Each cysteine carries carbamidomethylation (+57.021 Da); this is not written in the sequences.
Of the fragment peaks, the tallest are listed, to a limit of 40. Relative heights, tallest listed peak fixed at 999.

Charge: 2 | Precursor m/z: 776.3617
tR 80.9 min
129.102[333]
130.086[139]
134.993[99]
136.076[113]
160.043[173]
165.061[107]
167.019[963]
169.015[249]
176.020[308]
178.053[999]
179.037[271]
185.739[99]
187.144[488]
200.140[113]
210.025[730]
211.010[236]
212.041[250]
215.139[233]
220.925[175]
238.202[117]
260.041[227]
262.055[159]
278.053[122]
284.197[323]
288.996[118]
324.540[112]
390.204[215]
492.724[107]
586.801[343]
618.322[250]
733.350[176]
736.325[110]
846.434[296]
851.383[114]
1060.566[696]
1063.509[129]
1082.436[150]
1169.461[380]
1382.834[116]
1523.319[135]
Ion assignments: {"y4": 390.204, "y7 +SCV": 736.325, "y10 +CAD": 1082.436, "y11 +S": 1169.461, "b3 +LGL": 284.197, "y1-H2O": 129.102, "y1-NH3": 130.086, "y2-H2O": 200.140}
Putative peptide: LGLVSCADSCVGDAK (prob. 90%)
Elemental formula: C62H106N18O24S2
Monoisotopic mass: 1550.7069 Da
Share of listed intensity explained: 17%
Measured neutral mass: 1550.709 Da
Residues whose order the peaks leave open: L1-L3, C6-D8, S9-V11, G12-K15

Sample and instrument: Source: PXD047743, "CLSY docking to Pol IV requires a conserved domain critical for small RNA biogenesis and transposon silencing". The sample was sourced from Arabidopsis thaliana. Recorded for this sample: material: flowers, immunoprecipitated. Digest: trypsin. The mass spectrometer used for acquisition was Q Exactive.